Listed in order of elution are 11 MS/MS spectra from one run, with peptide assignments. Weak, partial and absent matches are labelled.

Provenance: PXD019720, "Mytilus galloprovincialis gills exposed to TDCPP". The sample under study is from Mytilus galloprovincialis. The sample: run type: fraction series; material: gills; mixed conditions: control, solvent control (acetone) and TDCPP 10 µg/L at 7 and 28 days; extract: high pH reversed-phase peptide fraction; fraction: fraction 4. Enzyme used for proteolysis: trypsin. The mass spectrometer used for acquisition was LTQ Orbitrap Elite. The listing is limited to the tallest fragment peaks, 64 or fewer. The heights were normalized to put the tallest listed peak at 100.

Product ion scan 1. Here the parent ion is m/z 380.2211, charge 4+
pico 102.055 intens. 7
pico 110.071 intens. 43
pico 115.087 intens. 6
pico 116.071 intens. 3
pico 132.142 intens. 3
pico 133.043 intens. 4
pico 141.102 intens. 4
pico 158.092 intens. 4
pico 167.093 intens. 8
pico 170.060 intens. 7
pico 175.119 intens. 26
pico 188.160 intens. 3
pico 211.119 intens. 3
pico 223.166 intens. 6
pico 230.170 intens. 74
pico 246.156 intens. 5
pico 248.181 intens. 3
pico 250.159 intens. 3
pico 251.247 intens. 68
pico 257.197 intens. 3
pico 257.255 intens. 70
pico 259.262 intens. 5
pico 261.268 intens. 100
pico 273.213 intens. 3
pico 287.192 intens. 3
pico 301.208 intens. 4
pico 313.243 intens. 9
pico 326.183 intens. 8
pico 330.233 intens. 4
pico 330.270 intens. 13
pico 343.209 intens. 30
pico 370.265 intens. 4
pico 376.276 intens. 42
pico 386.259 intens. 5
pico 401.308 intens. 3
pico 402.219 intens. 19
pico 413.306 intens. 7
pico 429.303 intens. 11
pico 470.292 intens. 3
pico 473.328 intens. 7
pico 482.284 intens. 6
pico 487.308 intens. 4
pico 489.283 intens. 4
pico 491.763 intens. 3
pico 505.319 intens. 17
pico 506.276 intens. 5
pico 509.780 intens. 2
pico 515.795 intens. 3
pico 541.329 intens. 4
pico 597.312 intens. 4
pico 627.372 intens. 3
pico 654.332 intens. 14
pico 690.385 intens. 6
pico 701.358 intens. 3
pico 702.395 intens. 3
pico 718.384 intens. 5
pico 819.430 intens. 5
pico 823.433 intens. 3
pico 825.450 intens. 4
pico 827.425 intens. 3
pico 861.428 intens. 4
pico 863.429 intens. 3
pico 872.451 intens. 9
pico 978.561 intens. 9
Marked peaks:
  175.119 y1
  246.156 y2
  343.209 y3
  250.159 y4(2+)
  287.192 b1
  402.219 b2
  509.780 b6(2+)
  158.092 y1-NH3
  326.183 y3-NH3
  482.284 y4-NH3
  597.312 y5-NH3
  654.332 y6-NH3
  230.170 intact tag
Proposed peptide: [+229.1629]-GDSK[+229.1629]GDRPAR picked at isotope +1
Confidence: 0.99
Close rivals: none
Monoisotopic mass: 1515.8523 Da

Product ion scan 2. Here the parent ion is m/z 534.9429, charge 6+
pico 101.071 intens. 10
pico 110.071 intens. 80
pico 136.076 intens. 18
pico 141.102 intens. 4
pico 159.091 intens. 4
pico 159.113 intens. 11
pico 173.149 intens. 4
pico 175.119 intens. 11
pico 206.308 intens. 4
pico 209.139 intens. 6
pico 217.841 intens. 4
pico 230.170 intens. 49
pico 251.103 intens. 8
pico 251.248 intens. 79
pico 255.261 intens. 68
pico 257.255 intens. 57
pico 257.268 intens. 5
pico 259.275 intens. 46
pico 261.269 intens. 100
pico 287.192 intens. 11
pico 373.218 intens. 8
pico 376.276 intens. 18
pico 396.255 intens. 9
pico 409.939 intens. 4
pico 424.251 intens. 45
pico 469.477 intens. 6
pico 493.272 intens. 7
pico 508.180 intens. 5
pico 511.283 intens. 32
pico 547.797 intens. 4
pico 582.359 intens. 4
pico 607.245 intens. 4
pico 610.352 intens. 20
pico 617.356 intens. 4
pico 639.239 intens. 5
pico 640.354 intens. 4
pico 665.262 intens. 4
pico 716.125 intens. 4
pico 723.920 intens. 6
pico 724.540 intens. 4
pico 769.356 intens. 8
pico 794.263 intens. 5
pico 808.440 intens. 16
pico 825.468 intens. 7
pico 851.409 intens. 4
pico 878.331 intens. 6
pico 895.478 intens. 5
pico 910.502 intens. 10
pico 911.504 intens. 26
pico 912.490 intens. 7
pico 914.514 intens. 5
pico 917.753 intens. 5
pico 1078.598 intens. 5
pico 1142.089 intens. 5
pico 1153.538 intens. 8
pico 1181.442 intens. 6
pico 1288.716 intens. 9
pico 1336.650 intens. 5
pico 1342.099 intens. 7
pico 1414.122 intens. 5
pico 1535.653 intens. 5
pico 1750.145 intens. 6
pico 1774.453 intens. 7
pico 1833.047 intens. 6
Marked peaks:
  175.119 y1
  373.218 y3
  825.468 y7
  287.192 b1
  424.251 b2
  511.283 b3
  610.352 b4
  1153.538 b9
  640.354 y5-NH3
  808.440 y7-NH3
  493.272 b3-H2O
  396.255 a2
  582.359 a4
  101.071 imm(Q)
  110.071 imm(H)
  136.076 imm(Y)
  230.170 intact tag
Proposed peptide: [+229.1629]-GHSVQQN[+0.9840]GDHVDYPEEK[+229.1629]PAQRPTR
Confidence: 0.75
Close rivals: none

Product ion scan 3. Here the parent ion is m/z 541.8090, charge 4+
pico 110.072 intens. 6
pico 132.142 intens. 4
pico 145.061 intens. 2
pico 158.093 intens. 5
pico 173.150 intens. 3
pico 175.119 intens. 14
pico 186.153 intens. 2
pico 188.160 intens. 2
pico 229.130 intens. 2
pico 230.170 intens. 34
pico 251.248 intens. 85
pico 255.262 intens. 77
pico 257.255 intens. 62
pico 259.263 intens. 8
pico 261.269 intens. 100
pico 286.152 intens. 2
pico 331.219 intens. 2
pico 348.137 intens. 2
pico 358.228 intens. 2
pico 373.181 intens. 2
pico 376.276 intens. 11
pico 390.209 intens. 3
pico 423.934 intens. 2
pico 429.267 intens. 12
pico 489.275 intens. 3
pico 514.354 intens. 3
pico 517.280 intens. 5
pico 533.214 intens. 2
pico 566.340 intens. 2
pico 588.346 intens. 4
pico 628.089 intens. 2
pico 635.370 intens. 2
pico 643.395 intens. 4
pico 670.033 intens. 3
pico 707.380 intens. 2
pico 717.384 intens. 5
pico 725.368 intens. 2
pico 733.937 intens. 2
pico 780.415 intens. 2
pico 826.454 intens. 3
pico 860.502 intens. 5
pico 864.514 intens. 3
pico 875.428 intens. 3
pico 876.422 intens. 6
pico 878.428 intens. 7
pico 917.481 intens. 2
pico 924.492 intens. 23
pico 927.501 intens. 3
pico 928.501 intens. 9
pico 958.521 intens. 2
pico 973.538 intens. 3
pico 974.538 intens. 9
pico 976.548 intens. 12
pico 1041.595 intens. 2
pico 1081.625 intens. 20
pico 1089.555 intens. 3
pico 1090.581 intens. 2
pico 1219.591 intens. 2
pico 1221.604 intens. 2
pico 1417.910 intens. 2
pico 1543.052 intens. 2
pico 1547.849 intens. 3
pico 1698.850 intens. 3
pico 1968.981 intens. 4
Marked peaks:
  175.119 y1
  390.209 y4
  489.275 y5
  588.346 y6
  717.384 y7
  566.340 y9(2+)
  517.280 b5(2+)
  1090.581 b6
  158.093 y1-NH3
  229.130 y2-NH3
  286.152 y3-NH3
  373.181 y4-NH3
  780.415 b8-NH3(2+)
  230.170 intact tag
Proposed peptide: [+229.1629]-SK[+229.1629]DEN[+0.9840]GK[+229.1629]EVVSGAR
Confidence: 0.90
Close rivals: none
Monoisotopic mass: 2163.2104 Da; Precursor error: -1.6 ppm

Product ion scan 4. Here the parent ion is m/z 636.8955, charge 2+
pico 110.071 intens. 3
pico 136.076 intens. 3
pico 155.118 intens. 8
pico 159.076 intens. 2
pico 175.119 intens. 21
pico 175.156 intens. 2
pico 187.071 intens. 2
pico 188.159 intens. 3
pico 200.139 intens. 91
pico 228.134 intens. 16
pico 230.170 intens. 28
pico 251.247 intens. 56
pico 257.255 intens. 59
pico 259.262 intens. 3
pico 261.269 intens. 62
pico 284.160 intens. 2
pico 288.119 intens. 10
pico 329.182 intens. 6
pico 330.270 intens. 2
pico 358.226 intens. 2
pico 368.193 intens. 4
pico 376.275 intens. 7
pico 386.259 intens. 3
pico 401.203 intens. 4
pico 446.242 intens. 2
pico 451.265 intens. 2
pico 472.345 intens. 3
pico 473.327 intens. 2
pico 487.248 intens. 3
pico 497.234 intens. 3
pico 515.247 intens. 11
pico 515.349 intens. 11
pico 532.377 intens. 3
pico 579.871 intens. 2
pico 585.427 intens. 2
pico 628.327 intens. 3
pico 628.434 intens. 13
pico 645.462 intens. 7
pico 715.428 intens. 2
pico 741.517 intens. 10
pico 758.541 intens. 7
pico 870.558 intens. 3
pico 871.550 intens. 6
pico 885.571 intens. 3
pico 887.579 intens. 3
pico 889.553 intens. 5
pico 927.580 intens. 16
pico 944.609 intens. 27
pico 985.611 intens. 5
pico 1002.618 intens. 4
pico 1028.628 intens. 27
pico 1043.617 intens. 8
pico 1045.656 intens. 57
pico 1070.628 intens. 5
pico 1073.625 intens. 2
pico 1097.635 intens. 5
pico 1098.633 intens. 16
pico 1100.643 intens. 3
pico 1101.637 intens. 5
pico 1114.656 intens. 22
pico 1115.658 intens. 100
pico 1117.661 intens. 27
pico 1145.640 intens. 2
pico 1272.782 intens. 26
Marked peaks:
  175.119 y1
  532.377 y2
  645.462 y3
  758.541 y4
  187.071 b2
  515.247 b5
  628.327 b6
  515.349 y2-NH3
  628.434 y3-NH3
  741.517 y4-NH3
  497.234 b5-H2O
  159.076 a2
  487.248 a5
  1272.782 p
  230.170 intact tag
Proposed peptide: DAIQSLLK[+229.1629]R
Confidence: 0.70
Close rivals: none

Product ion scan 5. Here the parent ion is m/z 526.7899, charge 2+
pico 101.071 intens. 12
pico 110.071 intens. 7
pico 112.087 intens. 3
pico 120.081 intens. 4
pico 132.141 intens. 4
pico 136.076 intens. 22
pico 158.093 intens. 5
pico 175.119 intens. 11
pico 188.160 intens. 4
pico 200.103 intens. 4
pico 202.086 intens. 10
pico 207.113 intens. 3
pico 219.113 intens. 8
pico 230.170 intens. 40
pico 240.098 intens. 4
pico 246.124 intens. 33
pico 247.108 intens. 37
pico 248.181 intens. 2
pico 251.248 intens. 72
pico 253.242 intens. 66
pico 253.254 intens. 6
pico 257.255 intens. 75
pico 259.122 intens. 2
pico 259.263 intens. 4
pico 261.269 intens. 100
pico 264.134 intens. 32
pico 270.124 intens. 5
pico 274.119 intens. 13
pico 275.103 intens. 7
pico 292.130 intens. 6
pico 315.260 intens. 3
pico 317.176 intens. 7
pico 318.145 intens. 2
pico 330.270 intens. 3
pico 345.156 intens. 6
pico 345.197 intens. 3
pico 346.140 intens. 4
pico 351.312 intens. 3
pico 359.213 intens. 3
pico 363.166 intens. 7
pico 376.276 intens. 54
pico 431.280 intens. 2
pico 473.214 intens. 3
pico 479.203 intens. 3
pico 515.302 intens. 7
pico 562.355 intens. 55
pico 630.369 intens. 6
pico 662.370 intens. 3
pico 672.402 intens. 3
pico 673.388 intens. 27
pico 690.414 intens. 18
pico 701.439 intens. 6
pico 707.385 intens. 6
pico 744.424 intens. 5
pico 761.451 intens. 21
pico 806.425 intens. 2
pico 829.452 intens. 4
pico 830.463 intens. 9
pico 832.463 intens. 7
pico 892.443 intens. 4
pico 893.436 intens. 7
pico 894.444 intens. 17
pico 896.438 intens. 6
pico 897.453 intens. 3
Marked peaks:
  175.119 y1
  707.385 y7
  345.197 b1
  515.302 b3
  662.370 b4
  806.425 b6
  158.093 y1-NH3
  112.087 imm(R-NH3)
  120.081 imm(F)
  230.170 intact tag
Proposed peptide: [+229.1629]-DVAFSGAR picked at isotope +1
Confidence: 0.45
Close rivals: none

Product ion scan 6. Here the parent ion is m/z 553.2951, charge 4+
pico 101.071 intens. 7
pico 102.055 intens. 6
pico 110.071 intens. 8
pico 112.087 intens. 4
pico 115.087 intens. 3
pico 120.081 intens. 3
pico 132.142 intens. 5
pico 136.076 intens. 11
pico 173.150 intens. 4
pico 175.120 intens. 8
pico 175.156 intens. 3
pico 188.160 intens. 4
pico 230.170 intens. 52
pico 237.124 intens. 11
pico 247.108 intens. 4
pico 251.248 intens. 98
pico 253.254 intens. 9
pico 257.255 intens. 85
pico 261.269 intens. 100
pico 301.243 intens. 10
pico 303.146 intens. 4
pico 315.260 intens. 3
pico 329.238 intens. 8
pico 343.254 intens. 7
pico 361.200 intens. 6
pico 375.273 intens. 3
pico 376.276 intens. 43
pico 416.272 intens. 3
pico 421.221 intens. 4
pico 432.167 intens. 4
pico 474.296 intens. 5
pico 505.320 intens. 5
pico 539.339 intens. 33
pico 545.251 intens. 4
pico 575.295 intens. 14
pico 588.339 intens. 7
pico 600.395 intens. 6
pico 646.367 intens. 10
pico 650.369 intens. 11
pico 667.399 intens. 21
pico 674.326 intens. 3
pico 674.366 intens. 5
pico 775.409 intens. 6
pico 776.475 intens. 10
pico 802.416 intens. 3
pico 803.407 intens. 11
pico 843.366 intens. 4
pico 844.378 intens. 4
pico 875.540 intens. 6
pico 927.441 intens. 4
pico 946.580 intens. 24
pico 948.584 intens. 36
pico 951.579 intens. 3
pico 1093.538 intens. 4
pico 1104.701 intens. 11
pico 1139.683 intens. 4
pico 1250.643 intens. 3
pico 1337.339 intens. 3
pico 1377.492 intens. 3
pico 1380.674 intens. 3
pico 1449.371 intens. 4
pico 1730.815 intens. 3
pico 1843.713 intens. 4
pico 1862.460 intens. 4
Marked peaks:
  376.276 y1
  539.339 y2
  667.399 y3
  421.221 b3
  575.295 b5
  674.366 b6
  803.407 b7
  674.326 b11(2+)
  650.369 y3-NH3
  247.108 b2-H2O
  237.124 a2
  646.367 a6
  775.409 a7
  432.167 internal C[+57.0215]RD
  545.251 internal LC[+57.0215]RD
  101.071 imm(Q)
  102.055 imm(E)
  112.087 imm(R-NH3)
  136.076 imm(Y)
  230.170 intact tag
Proposed peptide: TYRPGVELC[+57.0215]RDPVQYK[+229.1629]
Confidence: 0.99
Close rivals: none
Monoisotopic mass: 2209.1517 Da; Precursor error: -0.2 ppm

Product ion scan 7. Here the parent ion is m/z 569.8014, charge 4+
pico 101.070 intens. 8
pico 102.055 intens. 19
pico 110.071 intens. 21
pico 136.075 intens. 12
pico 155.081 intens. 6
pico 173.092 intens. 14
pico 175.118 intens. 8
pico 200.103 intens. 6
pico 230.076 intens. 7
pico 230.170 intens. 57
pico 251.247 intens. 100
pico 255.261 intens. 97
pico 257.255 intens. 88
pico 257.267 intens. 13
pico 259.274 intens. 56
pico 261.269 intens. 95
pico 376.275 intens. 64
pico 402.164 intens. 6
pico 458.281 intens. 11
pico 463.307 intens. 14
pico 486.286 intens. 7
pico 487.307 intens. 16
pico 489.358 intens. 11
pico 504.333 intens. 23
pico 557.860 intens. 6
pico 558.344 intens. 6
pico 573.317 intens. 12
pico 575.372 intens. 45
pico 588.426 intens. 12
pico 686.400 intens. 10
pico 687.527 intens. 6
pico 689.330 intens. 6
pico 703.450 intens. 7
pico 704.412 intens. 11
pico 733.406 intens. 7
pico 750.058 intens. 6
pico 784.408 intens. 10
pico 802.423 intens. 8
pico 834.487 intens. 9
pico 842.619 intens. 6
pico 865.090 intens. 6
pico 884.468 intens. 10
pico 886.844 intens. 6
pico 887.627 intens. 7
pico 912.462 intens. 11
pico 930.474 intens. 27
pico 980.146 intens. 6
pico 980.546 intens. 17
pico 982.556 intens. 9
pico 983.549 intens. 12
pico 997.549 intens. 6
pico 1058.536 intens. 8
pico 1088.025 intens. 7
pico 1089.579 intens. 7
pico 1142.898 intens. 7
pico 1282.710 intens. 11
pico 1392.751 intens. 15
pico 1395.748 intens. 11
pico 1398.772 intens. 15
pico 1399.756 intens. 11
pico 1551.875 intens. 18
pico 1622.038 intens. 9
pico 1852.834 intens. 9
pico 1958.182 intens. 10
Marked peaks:
  376.275 y1
  504.333 y2
  575.372 y3
  704.412 y4
  689.330 b6
  802.423 b7
  930.474 b8
  1058.536 b9
  487.307 y2-NH3
  558.344 y3-NH3
  686.400 y4-H2O
  784.408 b7-H2O
  912.462 b8-H2O
  102.055 a1
  173.092 a2
  402.164 internal TAND
  101.070 imm(Q)
  110.071 imm(H)
  230.170 intact tag
Proposed peptide: EAIHHTLQQTANDLEAQK[+229.1629]
Confidence: 0.90
Close rivals: none
Monoisotopic mass: 2275.1760 Da; Precursor error: +0.2 ppm

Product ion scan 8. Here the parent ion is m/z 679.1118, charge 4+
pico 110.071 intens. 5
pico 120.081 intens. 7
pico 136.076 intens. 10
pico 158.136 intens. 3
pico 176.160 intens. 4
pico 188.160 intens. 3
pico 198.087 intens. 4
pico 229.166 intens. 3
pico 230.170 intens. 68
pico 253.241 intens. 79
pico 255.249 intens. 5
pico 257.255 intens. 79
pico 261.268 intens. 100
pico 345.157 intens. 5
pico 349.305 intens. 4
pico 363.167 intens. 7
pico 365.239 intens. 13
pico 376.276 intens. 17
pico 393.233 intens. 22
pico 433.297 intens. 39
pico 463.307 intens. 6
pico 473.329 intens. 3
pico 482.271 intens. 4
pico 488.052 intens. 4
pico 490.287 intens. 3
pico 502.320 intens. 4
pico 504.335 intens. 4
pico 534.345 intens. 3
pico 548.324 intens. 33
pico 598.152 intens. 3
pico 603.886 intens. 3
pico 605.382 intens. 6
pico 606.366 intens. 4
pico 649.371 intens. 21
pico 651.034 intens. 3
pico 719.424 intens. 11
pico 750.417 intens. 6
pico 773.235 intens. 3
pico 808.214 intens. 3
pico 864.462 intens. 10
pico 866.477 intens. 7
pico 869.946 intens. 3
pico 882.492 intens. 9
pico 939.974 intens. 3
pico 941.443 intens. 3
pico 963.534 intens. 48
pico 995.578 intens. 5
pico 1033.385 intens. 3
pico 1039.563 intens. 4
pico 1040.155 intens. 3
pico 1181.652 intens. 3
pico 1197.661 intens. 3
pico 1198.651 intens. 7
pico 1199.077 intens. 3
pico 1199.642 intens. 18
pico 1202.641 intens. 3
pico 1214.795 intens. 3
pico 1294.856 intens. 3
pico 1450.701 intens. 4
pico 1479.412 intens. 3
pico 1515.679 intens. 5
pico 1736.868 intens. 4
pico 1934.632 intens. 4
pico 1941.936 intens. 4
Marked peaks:
  376.276 y1
  433.297 y2
  548.324 y3
  649.371 y4
  750.417 y5
  864.462 y6
  1039.563 y14(2+)
  393.233 b1
  1202.641 y9-NH3
  365.239 a1
  136.076 imm(Y)
  230.170 intact tag
Proposed peptide: [+229.1629]-YENRDDK[+229.1629]DLEINTTN[+0.9840]GK[+229.1629]
Confidence: 0.99
Close rivals: none
Monoisotopic mass: 2712.4175 Da; Precursor error: +0.2 ppm

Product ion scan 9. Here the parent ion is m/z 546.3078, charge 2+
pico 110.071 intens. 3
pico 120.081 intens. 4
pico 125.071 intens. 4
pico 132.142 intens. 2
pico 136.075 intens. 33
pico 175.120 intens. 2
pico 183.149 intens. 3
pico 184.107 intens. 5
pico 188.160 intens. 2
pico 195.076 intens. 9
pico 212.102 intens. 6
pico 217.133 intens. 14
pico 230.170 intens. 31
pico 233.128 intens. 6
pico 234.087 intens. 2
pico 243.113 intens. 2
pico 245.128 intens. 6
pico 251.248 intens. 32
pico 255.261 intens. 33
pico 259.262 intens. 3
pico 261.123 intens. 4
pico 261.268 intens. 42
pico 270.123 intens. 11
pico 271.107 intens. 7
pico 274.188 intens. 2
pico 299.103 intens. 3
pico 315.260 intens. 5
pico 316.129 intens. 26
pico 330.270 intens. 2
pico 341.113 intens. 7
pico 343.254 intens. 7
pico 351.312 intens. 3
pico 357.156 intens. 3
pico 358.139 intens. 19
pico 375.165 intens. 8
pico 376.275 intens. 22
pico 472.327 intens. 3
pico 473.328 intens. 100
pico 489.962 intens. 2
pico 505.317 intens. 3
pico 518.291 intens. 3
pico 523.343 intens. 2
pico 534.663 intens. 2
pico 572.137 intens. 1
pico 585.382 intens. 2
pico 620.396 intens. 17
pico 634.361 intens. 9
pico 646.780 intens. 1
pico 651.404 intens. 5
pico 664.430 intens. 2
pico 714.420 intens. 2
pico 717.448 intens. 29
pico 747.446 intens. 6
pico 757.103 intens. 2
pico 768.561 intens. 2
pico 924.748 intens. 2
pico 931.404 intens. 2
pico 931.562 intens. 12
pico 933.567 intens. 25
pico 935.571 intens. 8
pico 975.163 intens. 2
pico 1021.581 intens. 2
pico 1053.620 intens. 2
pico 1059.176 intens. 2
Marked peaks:
  376.275 y1
  473.328 y2
  620.396 y3
  717.448 y4
  212.102 b2
  375.165 b3
  195.076 b2-NH3
  357.156 b3-H2O
  358.139 b3-NH3
  184.107 a2
  217.133 internal PF-CO
  233.128 internal PY-CO
  245.128 internal PF
  261.123 internal PY
  120.081 imm(F)
  136.075 imm(Y)
  230.170 intact tag
Proposed peptide: NPYPFPK[+229.1629]
Confidence: 0.98
Close rivals: none
Monoisotopic mass: 1090.6014 Da; Precursor error: -0.3 ppm

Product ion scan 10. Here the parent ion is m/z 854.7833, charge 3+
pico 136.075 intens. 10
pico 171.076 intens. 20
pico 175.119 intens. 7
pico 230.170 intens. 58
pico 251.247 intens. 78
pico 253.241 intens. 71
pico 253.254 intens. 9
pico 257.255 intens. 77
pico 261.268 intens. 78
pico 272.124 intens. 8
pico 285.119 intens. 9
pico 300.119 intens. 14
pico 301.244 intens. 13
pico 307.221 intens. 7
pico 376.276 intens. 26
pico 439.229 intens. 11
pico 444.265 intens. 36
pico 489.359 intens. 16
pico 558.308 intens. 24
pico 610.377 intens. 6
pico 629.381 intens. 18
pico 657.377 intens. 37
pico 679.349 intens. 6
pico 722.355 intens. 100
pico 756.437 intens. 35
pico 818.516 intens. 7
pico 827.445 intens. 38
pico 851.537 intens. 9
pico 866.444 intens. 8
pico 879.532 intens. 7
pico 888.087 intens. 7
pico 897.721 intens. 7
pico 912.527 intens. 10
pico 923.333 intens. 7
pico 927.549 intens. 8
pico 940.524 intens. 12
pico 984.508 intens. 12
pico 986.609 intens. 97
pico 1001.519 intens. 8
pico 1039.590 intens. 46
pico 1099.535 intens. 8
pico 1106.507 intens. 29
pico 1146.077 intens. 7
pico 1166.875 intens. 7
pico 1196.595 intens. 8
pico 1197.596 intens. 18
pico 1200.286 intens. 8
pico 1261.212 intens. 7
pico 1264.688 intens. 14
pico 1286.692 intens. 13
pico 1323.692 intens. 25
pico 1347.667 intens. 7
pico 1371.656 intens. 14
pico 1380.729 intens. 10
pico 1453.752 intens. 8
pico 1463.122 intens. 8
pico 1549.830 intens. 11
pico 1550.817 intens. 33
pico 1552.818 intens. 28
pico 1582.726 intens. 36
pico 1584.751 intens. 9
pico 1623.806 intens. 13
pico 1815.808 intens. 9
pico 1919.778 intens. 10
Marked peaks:
  175.119 y1
  756.437 y7
  1039.590 y10
  1323.692 y13
  558.308 b4
  657.377 b5
  827.445 b7
  940.524 b8
  629.381 a5
  230.170 intact tag
Proposed peptide: [+229.1629]-GVDGVP[+15.9949]GIP[+15.9949]GEP[+15.9949]GNP[+15.9949]GLP[+15.9949]GLQGLR
Confidence: 0.40
Close rivals: none

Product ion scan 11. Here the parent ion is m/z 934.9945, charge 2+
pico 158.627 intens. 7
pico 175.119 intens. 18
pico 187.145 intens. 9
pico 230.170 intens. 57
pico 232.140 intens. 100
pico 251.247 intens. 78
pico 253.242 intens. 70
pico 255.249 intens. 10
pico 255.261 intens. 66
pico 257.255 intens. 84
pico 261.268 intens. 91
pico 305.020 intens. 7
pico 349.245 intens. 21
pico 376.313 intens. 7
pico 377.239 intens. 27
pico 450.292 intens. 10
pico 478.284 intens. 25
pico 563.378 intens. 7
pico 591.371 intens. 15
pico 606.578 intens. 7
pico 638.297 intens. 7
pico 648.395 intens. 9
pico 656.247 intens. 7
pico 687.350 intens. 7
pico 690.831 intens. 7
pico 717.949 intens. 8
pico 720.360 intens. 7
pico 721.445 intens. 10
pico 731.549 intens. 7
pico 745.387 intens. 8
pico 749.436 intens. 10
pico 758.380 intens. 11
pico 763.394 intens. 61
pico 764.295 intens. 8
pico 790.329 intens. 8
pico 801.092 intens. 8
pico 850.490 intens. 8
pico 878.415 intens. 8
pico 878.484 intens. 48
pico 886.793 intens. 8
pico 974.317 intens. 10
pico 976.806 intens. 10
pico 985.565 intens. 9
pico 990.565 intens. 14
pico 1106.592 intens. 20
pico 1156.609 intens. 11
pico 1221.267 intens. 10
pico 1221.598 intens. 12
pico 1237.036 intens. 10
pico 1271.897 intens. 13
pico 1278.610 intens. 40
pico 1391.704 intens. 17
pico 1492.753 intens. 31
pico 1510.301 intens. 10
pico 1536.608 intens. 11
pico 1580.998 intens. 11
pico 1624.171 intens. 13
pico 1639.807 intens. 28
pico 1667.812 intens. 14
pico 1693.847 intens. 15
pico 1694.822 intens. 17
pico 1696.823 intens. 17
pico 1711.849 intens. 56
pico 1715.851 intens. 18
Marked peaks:
  175.119 y1
  232.140 y2
  763.394 y7
  878.415 y8
  1221.598 y11
  1278.610 y12
  1391.704 y13
  1492.753 y14
  377.239 b1
  478.284 b2
  591.371 b3
  648.395 b4
  749.436 b5
  878.484 b6
  1106.592 b8
  745.387 y7-H2O
  687.350 y13-H2O(2+)
  349.245 a1
  450.292 a2
  563.378 a3
  721.445 a5
  850.490 a6
  230.170 intact tag
Proposed peptide: [+229.1629]-FTLGTEIDTTTLDGR
Confidence: 0.99
Close rivals: none
Monoisotopic mass: 1867.9730 Da; Precursor error: +0.8 ppm